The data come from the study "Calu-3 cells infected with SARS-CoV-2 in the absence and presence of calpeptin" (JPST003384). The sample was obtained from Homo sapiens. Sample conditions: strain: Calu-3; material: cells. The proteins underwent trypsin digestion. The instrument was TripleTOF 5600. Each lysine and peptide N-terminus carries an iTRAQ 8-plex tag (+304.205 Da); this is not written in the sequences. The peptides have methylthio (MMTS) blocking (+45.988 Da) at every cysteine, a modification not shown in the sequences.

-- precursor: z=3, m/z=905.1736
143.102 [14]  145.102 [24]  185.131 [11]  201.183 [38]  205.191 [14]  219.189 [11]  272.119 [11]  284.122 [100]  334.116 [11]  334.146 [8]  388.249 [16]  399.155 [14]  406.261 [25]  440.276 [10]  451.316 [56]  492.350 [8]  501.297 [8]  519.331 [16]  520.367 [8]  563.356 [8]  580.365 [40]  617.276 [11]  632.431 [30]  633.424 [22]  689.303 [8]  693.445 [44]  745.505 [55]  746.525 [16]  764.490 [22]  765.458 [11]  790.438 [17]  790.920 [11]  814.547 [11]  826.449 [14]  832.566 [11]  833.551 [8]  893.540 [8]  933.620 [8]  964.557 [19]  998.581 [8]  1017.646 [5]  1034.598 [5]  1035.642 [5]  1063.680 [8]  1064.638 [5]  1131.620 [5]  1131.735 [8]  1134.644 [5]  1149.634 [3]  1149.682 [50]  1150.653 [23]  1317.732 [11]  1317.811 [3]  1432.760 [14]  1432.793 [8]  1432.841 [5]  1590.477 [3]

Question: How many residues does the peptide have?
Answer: It has 20 residues.

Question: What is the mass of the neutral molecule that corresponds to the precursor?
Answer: Subtract 1.00728 from the m/z and multiply the result by 3: 2712.499 Da.

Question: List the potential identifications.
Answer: TILLSTTDPADFAVAEALEK [99%]

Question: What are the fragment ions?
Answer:
y1: 451.316
b4: 745.505
b8: 1149.682
y3: 693.445
y2: 580.365
b3: 632.431
b1: 406.261
y4: 764.490
y6: 964.557
int DPAD: 399.155
b5-H2O: 814.547
b10: 1317.732
b11: 1432.793
y5: 893.540

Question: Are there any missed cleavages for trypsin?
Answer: There are none.